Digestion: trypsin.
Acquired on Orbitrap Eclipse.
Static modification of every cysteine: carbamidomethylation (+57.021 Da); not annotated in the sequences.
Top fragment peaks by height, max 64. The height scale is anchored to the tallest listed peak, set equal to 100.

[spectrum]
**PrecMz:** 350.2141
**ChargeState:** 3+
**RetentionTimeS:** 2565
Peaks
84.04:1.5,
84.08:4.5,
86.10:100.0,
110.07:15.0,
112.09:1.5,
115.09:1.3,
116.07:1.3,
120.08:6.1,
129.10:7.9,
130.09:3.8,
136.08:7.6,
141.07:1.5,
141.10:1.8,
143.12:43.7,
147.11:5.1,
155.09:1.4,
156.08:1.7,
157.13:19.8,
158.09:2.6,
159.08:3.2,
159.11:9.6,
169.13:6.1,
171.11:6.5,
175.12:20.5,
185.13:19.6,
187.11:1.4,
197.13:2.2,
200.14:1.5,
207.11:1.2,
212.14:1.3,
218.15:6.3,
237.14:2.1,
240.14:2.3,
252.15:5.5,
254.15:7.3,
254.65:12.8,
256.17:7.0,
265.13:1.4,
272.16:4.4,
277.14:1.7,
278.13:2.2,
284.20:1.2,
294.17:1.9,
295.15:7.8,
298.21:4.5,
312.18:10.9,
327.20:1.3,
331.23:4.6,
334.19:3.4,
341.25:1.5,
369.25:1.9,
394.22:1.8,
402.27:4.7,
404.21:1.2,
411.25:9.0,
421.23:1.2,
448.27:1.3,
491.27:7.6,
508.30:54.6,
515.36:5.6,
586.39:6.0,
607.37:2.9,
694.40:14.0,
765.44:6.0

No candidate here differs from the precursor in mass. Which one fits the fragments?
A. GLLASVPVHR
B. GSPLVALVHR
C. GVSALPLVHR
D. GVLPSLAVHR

A, i.e. GLLASVPVHR. The number of matched b and y ions is 10 for A, 3 for B, 3 for C and 3 for D.

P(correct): 0.99
Ions assigned: y1 175.12 | y2 312.18 | y3 411.25 | y4 508.30 | y4(2+) 254.65 | y5 607.37 | y6 694.40 | y7 765.44 | b2 171.11 | b3 284.20 | y1-NH3 158.09 | y2-H2O 294.17 | y2-NH3 295.15 | y3-NH3 394.22 | y4-NH3 491.27 | a2 143.12 | int AS-H2O 141.07 | int AS 159.08 | int SV-CO 159.11 | int VP-CO 169.13 | int SV 187.11 | int VP 197.13 | int VH 237.14 | int LAS-H2O 254.15 | int LAS 272.16 | int PVH 334.19 | immonium L/I 86.10 | immonium H 110.07 | immonium R-NH3 112.09
Further peaks fit a co-eluting peptide: LALALAK (2+), giving y1 147.11 | b2 185.13 | y2 218.15 | b3 298.21 | y3 331.23 | b4 369.25 | y4 402.27 | y5 515.36 | y6 586.39